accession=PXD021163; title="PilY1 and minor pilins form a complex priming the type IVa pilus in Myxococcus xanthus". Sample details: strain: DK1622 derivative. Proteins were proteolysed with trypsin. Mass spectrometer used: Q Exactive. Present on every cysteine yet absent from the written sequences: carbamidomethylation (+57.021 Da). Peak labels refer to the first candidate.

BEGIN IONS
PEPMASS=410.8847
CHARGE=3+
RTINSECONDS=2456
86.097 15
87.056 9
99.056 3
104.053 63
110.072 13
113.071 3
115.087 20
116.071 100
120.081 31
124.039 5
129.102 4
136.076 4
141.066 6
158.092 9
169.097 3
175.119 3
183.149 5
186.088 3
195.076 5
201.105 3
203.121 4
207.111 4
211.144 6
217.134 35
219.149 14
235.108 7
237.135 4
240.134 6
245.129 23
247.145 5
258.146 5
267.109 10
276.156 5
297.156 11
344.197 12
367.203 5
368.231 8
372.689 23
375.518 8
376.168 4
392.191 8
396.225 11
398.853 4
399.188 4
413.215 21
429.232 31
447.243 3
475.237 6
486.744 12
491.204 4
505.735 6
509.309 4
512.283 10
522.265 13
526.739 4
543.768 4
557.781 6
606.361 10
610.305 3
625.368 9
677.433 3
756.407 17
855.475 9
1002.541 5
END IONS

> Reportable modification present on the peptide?
Modifications to report: none.

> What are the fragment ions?
ion	m/z
imm(L/I)	86.10
imm(M)	104.05
imm(H)	110.07
imm(F)	120.08
y1-H2O	129.10
a2	201.11
y3²⁺	207.11
y2-H2O	258.15
y2	276.16
PFV internal	344.20
y9³⁺	367.20
b3	376.17
y3	413.22
a4	447.24
b4	475.24
y4	512.28
y5	625.37
y6	756.41
y7	855.48
y8	1002.54

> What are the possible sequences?
MPFVMLVHEK [0.99]